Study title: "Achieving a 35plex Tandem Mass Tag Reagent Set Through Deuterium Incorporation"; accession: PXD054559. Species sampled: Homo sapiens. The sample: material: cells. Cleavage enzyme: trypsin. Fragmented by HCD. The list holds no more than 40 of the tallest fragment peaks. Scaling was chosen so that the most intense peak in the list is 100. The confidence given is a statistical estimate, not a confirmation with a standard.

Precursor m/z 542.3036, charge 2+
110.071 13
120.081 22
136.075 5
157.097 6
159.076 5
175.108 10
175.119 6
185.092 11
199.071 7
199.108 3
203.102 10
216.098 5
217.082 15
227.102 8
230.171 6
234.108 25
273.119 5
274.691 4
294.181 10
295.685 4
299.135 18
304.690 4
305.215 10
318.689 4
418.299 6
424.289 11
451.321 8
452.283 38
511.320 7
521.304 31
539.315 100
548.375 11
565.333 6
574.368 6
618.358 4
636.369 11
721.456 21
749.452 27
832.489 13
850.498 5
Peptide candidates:
1. [TMTpro]-FSPLTTN, 98%
Mods: a TMTpro tag on the N-terminus
Molecular formula: C43[13C]7H79N9[15N]2O15
Share of listed intensity explained: 73%
Bond coverage: 5 of 6
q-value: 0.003
From protein: ATP synthase peripheral stalk subunit OSCP, mitochondrial (ATP5PO, P48047)
Location: 101-107
Protein's organism: Homo sapiens
Specificity: one end was not made by the enzyme
Residues whose order the peaks leave open: T6-N7
Ion assignments: imm. F = 120.081, int. SP-CO = 157.097, int. TT-CO = 175.108, int. SP = 185.092, int. TT = 203.102, y2-H2O = 216.098, y2-NH3 = 217.082, y2 = 234.108, cleaved tag = 305.215, a1 = 424.289, b1 = 452.283, a2 = 511.320, b2-H2O = 521.304, b2 = 539.315, b3-H2O = 618.358, b3 = 636.369, a4 = 721.456, b4 = 749.452, b5-H2O = 832.489, b5 = 850.498